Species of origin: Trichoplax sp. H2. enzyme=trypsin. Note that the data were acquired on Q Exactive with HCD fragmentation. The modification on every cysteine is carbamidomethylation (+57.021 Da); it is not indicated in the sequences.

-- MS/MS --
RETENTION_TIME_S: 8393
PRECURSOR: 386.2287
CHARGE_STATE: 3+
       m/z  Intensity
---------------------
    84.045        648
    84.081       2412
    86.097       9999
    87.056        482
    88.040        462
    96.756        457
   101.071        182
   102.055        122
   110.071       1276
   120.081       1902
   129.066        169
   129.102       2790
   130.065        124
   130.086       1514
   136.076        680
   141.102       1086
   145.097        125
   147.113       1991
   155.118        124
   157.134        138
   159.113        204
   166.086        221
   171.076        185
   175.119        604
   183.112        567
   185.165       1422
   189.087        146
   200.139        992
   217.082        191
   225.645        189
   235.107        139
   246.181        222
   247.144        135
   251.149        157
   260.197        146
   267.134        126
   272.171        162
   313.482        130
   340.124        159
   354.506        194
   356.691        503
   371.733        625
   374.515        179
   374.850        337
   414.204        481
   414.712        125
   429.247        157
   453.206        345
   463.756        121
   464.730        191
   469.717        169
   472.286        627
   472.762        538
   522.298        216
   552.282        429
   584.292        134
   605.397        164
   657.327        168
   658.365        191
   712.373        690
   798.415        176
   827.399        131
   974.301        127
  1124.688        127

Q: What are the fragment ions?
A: 84.08 -> Imm-K-NH3 | 86.10 -> Imm-L/I | 88.04 -> Imm-D | 110.07 -> Imm-H | 120.08 -> Imm-F | 129.10 -> y1-H2O | 130.09 -> y1-NH3 | 147.11 -> y1 | 185.17 -> a2 | 246.18 -> y2 | 247.14 -> int(VF) | 251.15 -> int(HL) | 340.12 -> int(SDH) | 371.73 -> y6 2+ | 429.25 -> y7 2+ | 453.21 -> int(SDHL) | 463.76 -> y8-H2O 2+ | 472.76 -> y8 2+ | 522.30 -> y9 2+ | 552.28 -> b5 | 605.40 -> y5

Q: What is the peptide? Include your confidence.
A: IVSDHLVFVK - near certain, 99%

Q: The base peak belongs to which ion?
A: The annotation at m/z 86.097 is Imm-L/I, which stands for the immonium ion of leucine or isoleucine.